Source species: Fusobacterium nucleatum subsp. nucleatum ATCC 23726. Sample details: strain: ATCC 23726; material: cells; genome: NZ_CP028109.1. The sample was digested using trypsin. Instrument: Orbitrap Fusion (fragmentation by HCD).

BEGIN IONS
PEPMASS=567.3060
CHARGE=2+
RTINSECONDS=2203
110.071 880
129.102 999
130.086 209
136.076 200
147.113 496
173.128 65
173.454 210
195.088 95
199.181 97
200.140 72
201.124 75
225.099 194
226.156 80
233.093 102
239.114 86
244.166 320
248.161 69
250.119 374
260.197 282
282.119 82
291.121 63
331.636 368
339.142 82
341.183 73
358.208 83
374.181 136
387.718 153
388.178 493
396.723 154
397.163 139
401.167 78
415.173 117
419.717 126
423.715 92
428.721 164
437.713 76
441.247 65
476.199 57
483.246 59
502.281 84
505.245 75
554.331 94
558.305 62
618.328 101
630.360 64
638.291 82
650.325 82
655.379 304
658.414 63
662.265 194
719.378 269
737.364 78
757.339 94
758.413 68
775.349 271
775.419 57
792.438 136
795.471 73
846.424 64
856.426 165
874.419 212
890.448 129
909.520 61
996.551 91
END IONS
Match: HSNHGELVLK
Confidence: almost certain
Error: -1.3 ppm
Bonds covered: 8 of 9
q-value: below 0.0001
Species: Fusobacterium nucleatum
Stretches of unproven order: G5-E6
Fragment matches: 129.102 is y1-H2O | 110.071 is imm H | 147.113 is y1 | 388.178 is b7^2 | 331.636 is b6^2 | 260.197 is y2 | 775.349 is b7 | 874.419 is b8 | 130.086 is y1-NH3 | 662.265 is b6 | 225.099 is b2 | 195.088 is internal HG | 757.339 is b7-H2O | 996.551 is y9 | 339.142 is b3 | 437.713 is b8^2 | 795.471 is y7 | 846.424 is a8 | 658.414 is y6 | 558.305 is prec-H2O^2 | 909.520 is y8 | 476.199 is b4
Further peaks fit a co-eluting peptide: NYHTLM[+15.9949]NPK (2+, m/z 567.27): 244.166 is y2 | 358.208 is y3 | 415.173 is b3 | 505.245 is y4 | 618.328 is y5 | 719.378 is y6